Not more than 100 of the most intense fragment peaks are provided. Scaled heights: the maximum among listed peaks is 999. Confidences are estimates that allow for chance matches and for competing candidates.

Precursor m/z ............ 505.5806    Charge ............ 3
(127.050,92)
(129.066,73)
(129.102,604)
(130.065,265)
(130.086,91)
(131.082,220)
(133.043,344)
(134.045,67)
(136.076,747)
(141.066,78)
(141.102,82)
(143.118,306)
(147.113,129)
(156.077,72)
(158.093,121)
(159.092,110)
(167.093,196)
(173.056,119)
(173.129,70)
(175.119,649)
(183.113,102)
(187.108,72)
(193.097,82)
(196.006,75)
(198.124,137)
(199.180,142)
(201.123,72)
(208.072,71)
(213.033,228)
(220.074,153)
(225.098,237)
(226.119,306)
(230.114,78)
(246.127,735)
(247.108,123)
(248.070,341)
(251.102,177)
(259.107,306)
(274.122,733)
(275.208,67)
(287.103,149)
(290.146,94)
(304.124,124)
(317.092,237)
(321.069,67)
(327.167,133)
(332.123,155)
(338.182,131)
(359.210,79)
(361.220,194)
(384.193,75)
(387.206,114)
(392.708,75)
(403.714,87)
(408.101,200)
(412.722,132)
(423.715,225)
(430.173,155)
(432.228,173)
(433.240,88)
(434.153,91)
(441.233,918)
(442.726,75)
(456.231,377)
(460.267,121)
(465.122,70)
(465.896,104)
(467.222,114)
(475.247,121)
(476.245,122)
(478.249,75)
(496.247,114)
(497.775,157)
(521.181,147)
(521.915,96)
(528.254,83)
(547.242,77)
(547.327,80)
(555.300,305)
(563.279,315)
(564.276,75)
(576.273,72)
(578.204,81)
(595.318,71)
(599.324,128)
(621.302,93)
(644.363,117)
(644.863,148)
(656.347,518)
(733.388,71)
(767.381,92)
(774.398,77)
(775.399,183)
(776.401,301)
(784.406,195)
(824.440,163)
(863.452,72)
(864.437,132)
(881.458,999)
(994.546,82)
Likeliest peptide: SC[Carbamidomethyl]C[Carbamidomethyl]LIPQTVSH[Carbamidomethyl]R
Estimated probability: 75%
Competing matches: something unlisted 25%
Observed mass: 1513.720 Da
Interpreted peaks: 175.119 y1, 456.231 y3, 555.300 y4, 656.347 y5, 784.406 y6, 392.708 y6^2, 881.458 y7, 441.233 y7^2, 994.546 y8, 497.775 y8^2, 248.070 b2, 408.101 b3, 521.181 b4, 158.093 y1-NH3, 767.381 y6-NH3, 384.193 y6-NH3^2, 863.452 y7-H2O, 864.437 y7-NH3, 432.228 y7-H2O^2, 220.074 a2, 327.167 internal PQT, 387.206 internal C[Carbamidomethyl]LI, 434.153 internal C[Carbamidomethyl]C[Carbamidomethyl]L, 133.043 immonium C(cam), 134.045 immonium C(cam) isotope

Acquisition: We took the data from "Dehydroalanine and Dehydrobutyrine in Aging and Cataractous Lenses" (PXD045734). The sample was sourced from Homo sapiens. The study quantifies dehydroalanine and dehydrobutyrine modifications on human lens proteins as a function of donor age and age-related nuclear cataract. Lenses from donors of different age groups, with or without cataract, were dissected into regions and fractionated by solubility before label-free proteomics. Experimental condition: material: lens fiber cells; extract: urea-insoluble fraction; lens region: inner nucleus. The digest was prepared with trypsin. Acquisition details: instrument Q Exactive, fragmentation HCD.